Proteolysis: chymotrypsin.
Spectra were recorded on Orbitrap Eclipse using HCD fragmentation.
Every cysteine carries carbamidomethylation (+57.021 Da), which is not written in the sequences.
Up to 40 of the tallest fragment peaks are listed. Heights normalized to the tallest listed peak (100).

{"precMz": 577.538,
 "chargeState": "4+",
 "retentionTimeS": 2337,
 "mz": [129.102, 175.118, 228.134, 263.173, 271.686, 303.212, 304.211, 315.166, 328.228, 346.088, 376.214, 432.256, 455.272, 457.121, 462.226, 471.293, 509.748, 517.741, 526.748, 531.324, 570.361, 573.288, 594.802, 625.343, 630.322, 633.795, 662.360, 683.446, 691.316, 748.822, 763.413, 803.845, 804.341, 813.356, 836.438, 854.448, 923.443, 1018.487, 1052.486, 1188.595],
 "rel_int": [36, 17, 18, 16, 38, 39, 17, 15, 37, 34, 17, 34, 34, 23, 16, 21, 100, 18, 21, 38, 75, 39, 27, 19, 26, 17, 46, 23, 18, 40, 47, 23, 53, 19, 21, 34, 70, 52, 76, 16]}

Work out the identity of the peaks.
175.118,y1
303.212,y2
432.256,y3
531.324,y4
662.360,y5
763.413,y6
923.443,y7
462.226,y7^2
1052.486,y8
526.748,y8^2
633.795,y10^2
748.822,y12^2
129.102,b2^2
471.293,b4
570.361,b5
683.446,b6
517.741,y8-18^2
803.845,y13-18^2
804.341,y13-17^2
346.088,DDD internal

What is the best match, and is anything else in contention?
  KKDVVIQDDDVECTMVEKR: 99%

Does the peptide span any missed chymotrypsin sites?
Missed sites: 0.

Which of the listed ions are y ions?
y1, y2, y3, y4, y5, y6, y7, y8, y10 and y12.

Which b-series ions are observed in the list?
b2, b4, b5 and b6.

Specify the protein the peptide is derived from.
Protein kinase C alpha type (PRKCA, P17252), residues 371 to 389 (not unique: other genes encoding it, 1).